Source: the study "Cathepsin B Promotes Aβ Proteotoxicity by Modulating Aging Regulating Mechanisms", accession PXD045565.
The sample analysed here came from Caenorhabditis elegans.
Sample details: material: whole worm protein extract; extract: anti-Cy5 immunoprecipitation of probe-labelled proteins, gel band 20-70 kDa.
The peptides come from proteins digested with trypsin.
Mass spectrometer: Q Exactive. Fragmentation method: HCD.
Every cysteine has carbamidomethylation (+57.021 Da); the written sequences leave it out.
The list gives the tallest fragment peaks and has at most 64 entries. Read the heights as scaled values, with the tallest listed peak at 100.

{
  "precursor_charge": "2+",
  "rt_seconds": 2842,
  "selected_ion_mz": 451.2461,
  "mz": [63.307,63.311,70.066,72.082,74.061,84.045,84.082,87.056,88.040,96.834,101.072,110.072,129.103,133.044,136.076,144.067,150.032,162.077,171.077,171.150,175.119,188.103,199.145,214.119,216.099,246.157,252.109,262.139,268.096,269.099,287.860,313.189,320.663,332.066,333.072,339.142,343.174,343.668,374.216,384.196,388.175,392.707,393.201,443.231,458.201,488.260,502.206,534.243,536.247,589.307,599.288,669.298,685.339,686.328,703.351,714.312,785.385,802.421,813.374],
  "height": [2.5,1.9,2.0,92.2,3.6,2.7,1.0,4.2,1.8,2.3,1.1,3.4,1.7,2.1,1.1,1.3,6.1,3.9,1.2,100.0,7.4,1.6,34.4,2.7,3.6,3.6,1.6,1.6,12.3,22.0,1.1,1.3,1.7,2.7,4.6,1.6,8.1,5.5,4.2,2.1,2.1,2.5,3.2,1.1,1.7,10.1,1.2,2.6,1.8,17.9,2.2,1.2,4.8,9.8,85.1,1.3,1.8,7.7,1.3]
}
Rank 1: VVNTNQAR [strong]
Modified residues: none | Chemical formula: C36H64N14O13 | Calculated mass: 900.4777 Da | Mass error: -0.1 ppm | Backbone bonds with an ion: 7 of 7 | From protein: Tryptophan--tRNA ligase, cytoplasmic (wars-1, G5EDY2) | Organism: Caenorhabditis elegans
Fragment matches:
72.082 Imm-V
74.061 Imm-T
84.045 Imm-Q-NH3
87.056 Imm-N
101.072 Imm-Q
171.150 a2
175.119 y1
188.103 NT-CO internal
199.145 b2
214.119 VN internal
216.099 NT internal
246.157 y2
313.189 b3
343.174 y6-H2O^2
343.668 y6-NH3^2
374.216 y3
392.707 y7-H2O^2
393.201 y7-NH3^2
458.201 NTNQ internal
488.260 y4
589.307 y5
685.339 y6-H2O
686.328 y6-NH3
703.351 y6
785.385 y7-NH3
802.421 y7